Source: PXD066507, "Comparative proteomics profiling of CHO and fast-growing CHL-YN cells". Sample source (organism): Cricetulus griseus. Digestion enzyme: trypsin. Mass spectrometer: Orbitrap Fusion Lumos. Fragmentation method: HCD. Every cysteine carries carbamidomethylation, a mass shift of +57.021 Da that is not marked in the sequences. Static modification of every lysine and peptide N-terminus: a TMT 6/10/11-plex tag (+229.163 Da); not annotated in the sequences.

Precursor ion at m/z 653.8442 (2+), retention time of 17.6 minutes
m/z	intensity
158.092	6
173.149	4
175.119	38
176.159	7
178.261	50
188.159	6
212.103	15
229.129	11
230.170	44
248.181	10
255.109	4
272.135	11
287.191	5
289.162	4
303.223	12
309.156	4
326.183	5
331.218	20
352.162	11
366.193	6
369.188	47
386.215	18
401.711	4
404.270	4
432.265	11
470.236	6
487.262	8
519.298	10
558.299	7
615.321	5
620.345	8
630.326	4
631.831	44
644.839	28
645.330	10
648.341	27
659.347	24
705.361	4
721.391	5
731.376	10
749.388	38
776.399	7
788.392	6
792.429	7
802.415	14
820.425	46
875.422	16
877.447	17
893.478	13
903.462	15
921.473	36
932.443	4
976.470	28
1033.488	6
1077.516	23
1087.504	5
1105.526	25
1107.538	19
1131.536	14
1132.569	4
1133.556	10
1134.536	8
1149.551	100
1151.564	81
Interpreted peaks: 158.092 -> y1-NH3; 175.119 -> y1; 212.103 -> internal-PN; 230.170 -> intact tag; 272.135 -> y2-NH3; 289.162 -> y2; 303.223 -> a1; 331.218 -> b1; 369.188 -> y3-NH3; 386.215 -> y3; 404.270 -> a2; 432.265 -> b2; 470.236 -> y4-NH3; 487.262 -> y4; 519.298 -> b3; 558.299 -> y5; 620.345 -> a4; 630.326 -> b4-H2O; 644.839 -> p-H2O^2+; 645.330 -> p-NH3^2+; 648.341 -> b4; 659.347 -> y6; 721.391 -> a5; 731.376 -> b5-H2O; 749.388 -> b5; 788.392 -> y7; 792.429 -> a6; 802.415 -> b6-H2O; 820.425 -> b6; 875.422 -> y8; 893.478 -> a7; 903.462 -> b7-H2O; 921.473 -> b7; 976.470 -> y9; 1132.569 -> b9
First choice: TTSETATPNR (confidence 99%)
Formula: C50[13C]4H92N15[15N]O21; Precursor error: +0.8 ppm; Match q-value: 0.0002; Observed mass: 1305.674 Da; Residues the ladder does not order: none